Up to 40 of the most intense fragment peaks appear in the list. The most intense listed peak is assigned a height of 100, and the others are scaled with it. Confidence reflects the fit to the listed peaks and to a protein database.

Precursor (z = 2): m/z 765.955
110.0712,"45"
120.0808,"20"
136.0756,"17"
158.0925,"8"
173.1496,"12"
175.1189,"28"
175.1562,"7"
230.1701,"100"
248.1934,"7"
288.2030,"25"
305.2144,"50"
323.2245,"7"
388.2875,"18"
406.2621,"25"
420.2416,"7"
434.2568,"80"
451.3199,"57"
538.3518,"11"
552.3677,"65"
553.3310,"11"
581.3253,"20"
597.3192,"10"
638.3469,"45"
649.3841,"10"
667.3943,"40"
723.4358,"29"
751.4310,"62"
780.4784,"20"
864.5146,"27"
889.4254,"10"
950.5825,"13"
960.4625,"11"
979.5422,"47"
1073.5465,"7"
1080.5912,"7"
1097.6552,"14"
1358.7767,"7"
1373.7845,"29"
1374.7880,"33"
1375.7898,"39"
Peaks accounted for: 451.3199 is y1 +K[+304.2071], 552.3677 is y2 +T, 667.3943 is y3 +D, 780.4784 is y4 +I, 950.5825 is y6 +GL, 1097.6552 is y7 +F, 434.2568 is b1 +[+304.2071]-E, 581.3253 is b2 +F, 638.3469 is b3 +G, 751.4310 is b4 +L, 864.5146 is b5 +I, 979.5422 is b6 +D, 1080.5912 is b7 +T, 649.3841 is y3-H2O, 406.2621 is a1, 553.3310 is a2, 723.4358 is a4, 120.0808 is imm(F), 305.2144 is whole tag
Proposed peptide: [+304.2071]-EFGLIDTK[+304.2071]
Assignment confidence: 0.99
Modifications: a TMTpro tag on the N-terminus and a TMTpro tag on K8; Molecular formula: C58[13C]14H117N11[15N]4O20; Explained intensity: 59%; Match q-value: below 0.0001; Order not shown by the fragments: none

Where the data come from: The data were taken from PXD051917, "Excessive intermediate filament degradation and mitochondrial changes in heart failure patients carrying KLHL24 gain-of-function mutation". The sample is from Homo sapiens. Proteolysis: trypsin. Instrument: Orbitrap Exploris 480; fragmentation: HCD.